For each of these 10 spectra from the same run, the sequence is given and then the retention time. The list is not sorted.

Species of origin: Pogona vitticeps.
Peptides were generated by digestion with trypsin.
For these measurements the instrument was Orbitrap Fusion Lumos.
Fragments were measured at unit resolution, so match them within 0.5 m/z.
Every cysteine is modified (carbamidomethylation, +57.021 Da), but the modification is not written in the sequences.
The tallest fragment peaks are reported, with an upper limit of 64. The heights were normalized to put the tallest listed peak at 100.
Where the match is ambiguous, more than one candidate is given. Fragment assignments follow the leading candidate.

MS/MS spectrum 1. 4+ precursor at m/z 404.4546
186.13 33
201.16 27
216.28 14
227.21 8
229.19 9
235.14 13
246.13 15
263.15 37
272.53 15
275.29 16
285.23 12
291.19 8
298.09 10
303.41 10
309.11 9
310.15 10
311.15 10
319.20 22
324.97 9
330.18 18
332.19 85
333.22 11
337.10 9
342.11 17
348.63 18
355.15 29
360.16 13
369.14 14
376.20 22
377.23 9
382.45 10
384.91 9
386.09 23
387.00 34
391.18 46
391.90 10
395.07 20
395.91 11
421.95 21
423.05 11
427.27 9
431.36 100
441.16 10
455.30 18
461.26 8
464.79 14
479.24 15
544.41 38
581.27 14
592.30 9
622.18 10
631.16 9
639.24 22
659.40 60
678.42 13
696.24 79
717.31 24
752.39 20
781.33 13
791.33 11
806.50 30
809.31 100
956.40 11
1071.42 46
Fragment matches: y4++ = 216.28; y2 = 275.29; b5++ = 291.19; y6++ = 330.18; y3 = 332.19; b3-H2O = 337.10; b6++ = 348.63; b3 = 355.15; y4 = 431.36; y5 = 544.41; b5 = 581.27; y11++ = 631.16; y6 = 659.40; b6 = 696.24; b7-H2O = 791.33; y7 = 806.50; b7 = 809.31; b8 = 956.40; b9 = 1071.42
Leading candidate: GCHPEDIFDLVGKK
Est. probability: 99%
RT: 54.9 min

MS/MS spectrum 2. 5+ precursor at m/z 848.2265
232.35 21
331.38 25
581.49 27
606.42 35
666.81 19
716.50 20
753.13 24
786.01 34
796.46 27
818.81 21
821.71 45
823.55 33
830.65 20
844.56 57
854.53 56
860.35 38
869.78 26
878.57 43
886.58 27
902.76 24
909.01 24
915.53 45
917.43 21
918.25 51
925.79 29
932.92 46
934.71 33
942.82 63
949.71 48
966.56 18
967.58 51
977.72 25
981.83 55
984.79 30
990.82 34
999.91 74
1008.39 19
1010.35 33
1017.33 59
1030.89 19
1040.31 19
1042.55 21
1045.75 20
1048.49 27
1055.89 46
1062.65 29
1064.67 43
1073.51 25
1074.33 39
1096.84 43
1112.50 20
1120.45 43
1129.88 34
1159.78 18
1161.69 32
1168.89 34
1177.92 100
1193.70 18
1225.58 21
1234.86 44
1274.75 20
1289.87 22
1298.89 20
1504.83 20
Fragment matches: b2 = 232.35; b3 = 331.38; b5 or y10++ = 581.49; y13++ = 753.13; y21+++ = 823.55; y7 = 844.56; b8 = 854.53; y15++ = 878.57; y23+++ = 909.01; y8 = 915.53; y24+++ = 932.92; b17++ or y16++ = 942.82; y25+++ = 966.56; b9 = 967.58; b18++ = 999.91; y9-NH3 = 1045.75; y27+++ = 1048.49; y18++ = 1055.89; y9 = 1062.65; b19++ = 1064.67; b20-H2O++ or b20-NH3++ = 1112.50; y19++ = 1120.45; y10 = 1161.69; b21-H2O++ or y20-H2O++ = 1168.89; y20++ or b21++ = 1177.92; b11-NH3 = 1193.70; y11 = 1274.75; b23++ = 1298.89; y13 = 1504.83
Leading candidate: ACVIHGTDLKDMTAEQIDEILQNHTEIVFARTSPQQK
Est. probability: 99%
RT: 61.7 min

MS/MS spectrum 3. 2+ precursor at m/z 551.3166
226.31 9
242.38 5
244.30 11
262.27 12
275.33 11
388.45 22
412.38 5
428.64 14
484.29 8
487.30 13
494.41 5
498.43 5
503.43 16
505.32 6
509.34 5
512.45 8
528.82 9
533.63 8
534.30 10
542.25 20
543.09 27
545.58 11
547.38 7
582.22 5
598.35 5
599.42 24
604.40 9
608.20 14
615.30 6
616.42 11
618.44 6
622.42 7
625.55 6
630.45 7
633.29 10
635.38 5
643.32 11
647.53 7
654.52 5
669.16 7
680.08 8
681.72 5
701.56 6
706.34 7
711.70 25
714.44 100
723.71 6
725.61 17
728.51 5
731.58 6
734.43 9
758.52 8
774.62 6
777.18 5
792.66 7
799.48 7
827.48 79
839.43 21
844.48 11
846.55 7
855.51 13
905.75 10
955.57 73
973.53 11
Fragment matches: y2 = 275.33; y3 = 388.45; b4 = 484.29; y4 = 503.43; precursor-H2O++ = 542.25; b5 = 599.42; y5 = 618.44; b6 = 714.44; y6 = 731.58; a7 = 799.48; b7 = 827.48; y7 = 846.55; b8 = 955.57
Leading candidate: VRDLDDLKK
Est. probability: 99%
RT: 35.0 min

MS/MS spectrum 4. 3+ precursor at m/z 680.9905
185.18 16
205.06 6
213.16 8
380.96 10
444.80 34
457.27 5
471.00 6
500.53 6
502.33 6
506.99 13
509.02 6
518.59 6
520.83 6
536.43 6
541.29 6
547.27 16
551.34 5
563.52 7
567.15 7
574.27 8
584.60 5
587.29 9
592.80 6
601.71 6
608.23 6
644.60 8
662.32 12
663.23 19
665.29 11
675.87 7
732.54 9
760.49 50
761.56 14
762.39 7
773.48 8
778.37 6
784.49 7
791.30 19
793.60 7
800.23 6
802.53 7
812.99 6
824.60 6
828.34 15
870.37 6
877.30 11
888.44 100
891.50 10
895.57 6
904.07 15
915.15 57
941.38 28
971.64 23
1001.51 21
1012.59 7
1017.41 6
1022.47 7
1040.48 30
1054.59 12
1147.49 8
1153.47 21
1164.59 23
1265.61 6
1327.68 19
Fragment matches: a2 = 185.18; b2 = 213.16; y7++ = 444.80; b8++ = 520.83; y4 = 547.27; y9-NH3++ or y9-H2O++ = 574.27; y5 = 662.32; y6 = 791.30; y12++ = 812.99; y7-H2O = 870.37; b7 or y13-H2O++ = 877.30; y7 = 888.44; y14++ = 915.15; y15++ = 971.64; y8 = 1001.51; b8-H2O = 1022.47; b8 = 1040.48; b9 = 1153.47; y9 = 1164.59; y10 = 1327.68
Leading candidate: VLGFCHYYLPEDQFPR
Est. probability: 99%
RT: 57.6 min

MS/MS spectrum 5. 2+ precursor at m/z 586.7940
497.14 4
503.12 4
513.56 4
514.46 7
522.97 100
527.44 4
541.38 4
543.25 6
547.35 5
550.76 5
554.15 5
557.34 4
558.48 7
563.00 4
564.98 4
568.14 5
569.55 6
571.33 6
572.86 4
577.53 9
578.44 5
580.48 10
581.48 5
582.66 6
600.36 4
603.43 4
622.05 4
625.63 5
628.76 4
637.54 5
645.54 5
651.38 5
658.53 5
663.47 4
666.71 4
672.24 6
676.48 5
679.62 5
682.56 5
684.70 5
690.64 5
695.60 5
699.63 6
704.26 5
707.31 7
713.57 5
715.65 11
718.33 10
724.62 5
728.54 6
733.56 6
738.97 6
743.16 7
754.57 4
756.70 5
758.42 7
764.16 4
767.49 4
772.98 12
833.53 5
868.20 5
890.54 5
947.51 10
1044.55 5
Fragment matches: y10++ = 522.97; y5 = 571.33; precursor-H2O++ = 577.53; y6 = 718.33; y7 = 833.53; y8 = 890.54; y9 = 947.51; y10 = 1044.55
Leading candidate: GAPGGDFGPNKR
Est. probability: 99%
RT: 34.0 min

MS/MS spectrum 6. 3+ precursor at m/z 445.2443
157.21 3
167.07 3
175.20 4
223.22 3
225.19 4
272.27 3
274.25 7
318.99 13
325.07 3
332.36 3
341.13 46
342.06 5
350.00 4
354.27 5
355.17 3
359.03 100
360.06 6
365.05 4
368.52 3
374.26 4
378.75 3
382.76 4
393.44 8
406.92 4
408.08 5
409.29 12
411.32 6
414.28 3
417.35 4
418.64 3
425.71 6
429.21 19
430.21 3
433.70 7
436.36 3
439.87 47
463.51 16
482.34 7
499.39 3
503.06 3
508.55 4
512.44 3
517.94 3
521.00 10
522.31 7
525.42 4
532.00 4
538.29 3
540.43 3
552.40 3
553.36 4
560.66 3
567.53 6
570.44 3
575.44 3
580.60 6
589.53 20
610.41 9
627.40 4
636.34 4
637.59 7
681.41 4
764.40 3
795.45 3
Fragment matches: y1 = 175.20; y2 = 272.27; b5++ = 318.99; y11+++ = 393.44; b3 or b8-H2O++ = 409.29; y9++ = 463.51; y4 = 499.39; y10++ = 521.00; b4 = 522.31; y5 = 570.44; y11++ = 589.53; y6-NH3 = 610.41; y6 = 627.40; b5 = 636.34; b7 = 764.40
Leading candidate: RHDINAGAARPR
Est. probability: 99%
RT: 29.7 min

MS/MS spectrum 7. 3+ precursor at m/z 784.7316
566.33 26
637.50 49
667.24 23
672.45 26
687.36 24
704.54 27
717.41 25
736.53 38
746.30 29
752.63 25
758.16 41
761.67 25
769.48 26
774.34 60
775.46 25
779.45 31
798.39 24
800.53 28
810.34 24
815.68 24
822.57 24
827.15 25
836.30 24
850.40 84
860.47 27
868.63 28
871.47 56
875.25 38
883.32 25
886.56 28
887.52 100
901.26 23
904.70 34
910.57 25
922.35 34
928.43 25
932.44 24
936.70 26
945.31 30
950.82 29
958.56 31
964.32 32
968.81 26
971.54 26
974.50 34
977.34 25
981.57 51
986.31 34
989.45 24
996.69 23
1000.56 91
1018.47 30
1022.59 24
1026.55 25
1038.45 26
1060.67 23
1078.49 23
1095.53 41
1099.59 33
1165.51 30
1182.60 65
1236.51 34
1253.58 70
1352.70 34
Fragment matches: y5 = 566.33; y6 = 637.50; b7 = 717.41; y7 = 736.53; b8 = 774.34; b8 iso1 = 775.46; y8 = 850.40; b9 = 887.52; y9 = 981.57; b10 = 1000.56; y10-NH3 = 1078.49; y10 = 1095.53; b11 = 1099.59; y11-NH3 = 1165.51; y11 = 1182.60; y12 = 1253.58; y13 = 1352.70
Leading candidate: LSKDASDGLIVASNMNVANAAYK
Est. probability: 99%
RT: 52.9 min

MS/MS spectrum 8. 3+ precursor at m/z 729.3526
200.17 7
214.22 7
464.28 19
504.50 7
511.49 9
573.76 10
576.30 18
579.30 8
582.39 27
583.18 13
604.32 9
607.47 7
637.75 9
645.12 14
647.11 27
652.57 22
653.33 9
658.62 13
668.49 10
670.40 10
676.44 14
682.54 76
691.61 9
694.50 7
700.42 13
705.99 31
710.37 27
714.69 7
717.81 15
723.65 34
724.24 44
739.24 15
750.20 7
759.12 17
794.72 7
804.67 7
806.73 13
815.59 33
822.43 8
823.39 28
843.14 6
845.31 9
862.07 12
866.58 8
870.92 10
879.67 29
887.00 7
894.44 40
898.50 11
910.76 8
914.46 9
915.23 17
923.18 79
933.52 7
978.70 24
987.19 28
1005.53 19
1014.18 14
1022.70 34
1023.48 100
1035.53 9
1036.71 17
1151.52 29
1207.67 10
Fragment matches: b3 = 214.22; y3 = 464.28; y9++ = 576.30; y4 = 579.30; b11++ = 582.39; y10++ = 645.12; b12++ = 647.11; y16+++ = 658.62; b7 = 670.40; b13++ = 682.54; y18+++ = 705.99; y5 = 710.37; precursor-H2O+++ = 723.65; b14++ = 739.24; y12++ = 759.12; b15++ = 804.67; y13++ = 815.59; y6 = 823.39; b16++ = 862.07; y14++ = 879.67; y7 = 894.44; b9 = 898.50; y15++ = 923.18; y16++ = 987.19; y8-H2O = 1005.53; y17++ = 1022.70; y8 = 1023.48; b10 = 1035.53; y9 = 1151.52
Leading candidate: AAAQSKLNNHKEAIMDCER
Est. probability: 99%
RT: 35.1 min

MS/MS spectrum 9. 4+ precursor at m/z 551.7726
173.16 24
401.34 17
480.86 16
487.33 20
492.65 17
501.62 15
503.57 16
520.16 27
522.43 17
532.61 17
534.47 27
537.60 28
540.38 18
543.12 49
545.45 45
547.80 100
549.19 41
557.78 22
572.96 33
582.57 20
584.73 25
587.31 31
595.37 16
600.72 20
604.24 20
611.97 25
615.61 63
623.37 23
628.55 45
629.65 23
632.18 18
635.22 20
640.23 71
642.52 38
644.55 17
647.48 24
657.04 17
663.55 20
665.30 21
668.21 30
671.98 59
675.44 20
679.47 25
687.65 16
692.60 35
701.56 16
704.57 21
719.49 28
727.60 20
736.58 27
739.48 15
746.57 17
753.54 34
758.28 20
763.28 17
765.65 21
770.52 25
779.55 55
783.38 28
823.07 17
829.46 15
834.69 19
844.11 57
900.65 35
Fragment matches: y9++ = 480.86; b10-H2O++ = 545.45; y10++ = 549.19; y11++ = 584.73; y12++ = 628.55; b5 = 647.48; y13++ = 671.98; b12++ = 687.65; y15++ = 779.55; b16++ = 829.46; y16++ = 844.11; y17++ = 900.65
Leading candidate: KFEIESQSSAHEGGGLSERR
Est. probability: 99%
RT: 38.7 min

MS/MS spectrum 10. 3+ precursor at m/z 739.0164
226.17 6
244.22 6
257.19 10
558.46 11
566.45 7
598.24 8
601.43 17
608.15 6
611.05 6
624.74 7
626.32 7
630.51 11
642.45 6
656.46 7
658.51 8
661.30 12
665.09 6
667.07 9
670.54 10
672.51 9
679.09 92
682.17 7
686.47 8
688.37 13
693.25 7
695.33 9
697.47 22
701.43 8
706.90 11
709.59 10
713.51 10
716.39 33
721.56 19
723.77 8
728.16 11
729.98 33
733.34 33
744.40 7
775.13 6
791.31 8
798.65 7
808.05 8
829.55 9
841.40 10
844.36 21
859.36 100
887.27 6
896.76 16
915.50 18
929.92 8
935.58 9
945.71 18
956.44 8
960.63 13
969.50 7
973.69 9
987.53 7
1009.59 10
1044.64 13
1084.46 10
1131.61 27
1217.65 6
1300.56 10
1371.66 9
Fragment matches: y10++ = 566.45; y5 = 601.43; y11++ = 630.51; y12++ = 679.09; b13++ = 686.47; y6 = 716.39; precursor-H2O+++ = 733.34; b7 = 744.40; b15++ = 808.05; y15++ = 829.55; b8-H2O = 841.40; y7 = 844.36; b8 = 859.36; y8 = 915.50; y17++ = 929.92; b9 = 956.44; y9 = 1044.64; b10 = 1084.46; y10 = 1131.61; b12 = 1300.56; b13 = 1371.66
Leading candidate: NRSAEEGDPQSEAKDAQVQR
Est. probability: 99%
RT: 32.8 min